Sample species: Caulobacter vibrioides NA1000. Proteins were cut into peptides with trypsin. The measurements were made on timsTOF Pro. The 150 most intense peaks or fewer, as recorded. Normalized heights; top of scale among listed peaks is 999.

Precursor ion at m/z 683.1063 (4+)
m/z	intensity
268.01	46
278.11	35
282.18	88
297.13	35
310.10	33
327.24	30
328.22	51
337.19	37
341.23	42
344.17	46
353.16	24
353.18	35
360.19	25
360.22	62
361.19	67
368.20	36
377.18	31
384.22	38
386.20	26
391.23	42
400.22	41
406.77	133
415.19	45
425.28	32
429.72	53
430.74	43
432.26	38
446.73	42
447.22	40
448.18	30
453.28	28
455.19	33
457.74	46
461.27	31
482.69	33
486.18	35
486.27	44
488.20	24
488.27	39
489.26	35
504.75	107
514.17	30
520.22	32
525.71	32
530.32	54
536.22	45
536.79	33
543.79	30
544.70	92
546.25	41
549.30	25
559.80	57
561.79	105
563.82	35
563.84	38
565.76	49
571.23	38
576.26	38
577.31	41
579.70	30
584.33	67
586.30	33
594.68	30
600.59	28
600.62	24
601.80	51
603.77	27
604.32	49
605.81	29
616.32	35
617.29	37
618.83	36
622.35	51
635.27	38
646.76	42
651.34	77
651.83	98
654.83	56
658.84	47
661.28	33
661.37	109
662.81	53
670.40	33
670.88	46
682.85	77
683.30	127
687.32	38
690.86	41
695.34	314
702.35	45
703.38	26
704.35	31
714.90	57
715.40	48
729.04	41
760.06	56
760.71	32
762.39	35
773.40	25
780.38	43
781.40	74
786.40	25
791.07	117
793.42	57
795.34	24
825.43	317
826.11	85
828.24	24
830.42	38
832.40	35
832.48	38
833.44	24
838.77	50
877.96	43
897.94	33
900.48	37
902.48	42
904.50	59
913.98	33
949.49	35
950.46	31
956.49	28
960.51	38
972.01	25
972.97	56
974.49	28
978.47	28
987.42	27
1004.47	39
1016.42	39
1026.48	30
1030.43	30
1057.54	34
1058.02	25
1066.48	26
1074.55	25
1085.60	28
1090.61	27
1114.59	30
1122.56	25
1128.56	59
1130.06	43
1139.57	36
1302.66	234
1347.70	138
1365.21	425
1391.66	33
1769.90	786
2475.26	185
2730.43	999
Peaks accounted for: y4 360.22; y6 530.32; y7 661.37; y9 904.50; y10++ 488.27; y13 1302.66; y13++ 651.83; y14++ 695.34; y16++ 780.38; y18 1769.90; y19++ 949.49; y21++ 1057.54; b5 453.28; b7 703.38; b8 832.40; b9 960.51; b13++ 670.88; b17++ 877.96; y11-H2O++ 536.79; y22-H2O++ 1130.06; b4-NH3 337.19; b11-NH3++ 577.31; p++ 1365.21; int PVY 360.19; int PVYS 447.22; int PVYSE 576.26
Best match: AGKPVYSEKPLAVSPDDADKMVAAAAK - very likely, 90%
Monoisotopic mass: 2728.4106 Da | Cleavages seen: 13 of 26 | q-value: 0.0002 | Protein match: MviM-like NAD-dependent oxidoreductase (CCNA_02094, A0A0H3CB32) | Protein positions: 86-112